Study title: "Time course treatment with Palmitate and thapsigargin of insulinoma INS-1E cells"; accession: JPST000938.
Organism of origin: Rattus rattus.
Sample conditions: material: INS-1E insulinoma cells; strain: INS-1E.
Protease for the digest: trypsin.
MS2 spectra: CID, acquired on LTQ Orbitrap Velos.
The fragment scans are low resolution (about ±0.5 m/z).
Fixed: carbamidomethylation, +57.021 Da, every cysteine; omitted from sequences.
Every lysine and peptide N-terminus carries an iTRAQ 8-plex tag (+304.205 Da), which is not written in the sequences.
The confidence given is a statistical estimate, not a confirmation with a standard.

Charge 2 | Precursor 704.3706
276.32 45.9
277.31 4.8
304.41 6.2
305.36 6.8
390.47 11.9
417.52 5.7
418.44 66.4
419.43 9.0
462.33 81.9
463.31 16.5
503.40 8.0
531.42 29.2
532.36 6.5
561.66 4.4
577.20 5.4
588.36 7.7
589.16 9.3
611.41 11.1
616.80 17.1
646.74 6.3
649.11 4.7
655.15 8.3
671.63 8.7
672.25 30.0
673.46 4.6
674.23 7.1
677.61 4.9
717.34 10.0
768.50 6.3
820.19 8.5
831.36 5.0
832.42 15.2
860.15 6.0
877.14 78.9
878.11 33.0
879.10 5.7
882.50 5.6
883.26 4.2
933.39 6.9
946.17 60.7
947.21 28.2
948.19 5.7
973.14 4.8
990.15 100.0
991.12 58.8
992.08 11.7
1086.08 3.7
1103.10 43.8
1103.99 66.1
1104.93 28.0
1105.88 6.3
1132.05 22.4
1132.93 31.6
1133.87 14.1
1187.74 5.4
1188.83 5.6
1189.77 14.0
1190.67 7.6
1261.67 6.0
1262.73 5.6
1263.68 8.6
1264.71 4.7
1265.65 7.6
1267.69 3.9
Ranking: {"LLGENDGETR": "99%"}
Mods: only the fixed ones | Elemental formula: C51[13C]7H98N17[15N]O22 | Calculated monoisotopic mass: 1406.7308 Da | Share of listed intensity explained: 50% | Bonds covered: 7 of 9 | Source protein: E3 ubiquitin-protein ligase HERC2 (Herc2, A0A0G2JUC9) | Residues: 3797-3806 | Measured neutral mass: 1406.727 Da | Residues whose order the peaks leave open: G7-E8, T9-R10
Annotated peaks:
- y2, 276.32
- a1, 390.47
- b1, 418.44
- b1 isotope, 419.43
- y4, 462.33
- y4 isotope, 463.31
- a2, 503.40
- b2, 531.42
- b2 isotope, 532.36
- y5, 577.20
- b3, 588.36
- y6-NH3, 674.23
- b4, 717.34
- y7, 820.19
- b5, 831.36
- y8, 877.14
- y8 isotope, 878.11
- y9, 990.15
- y9 isotope, 991.12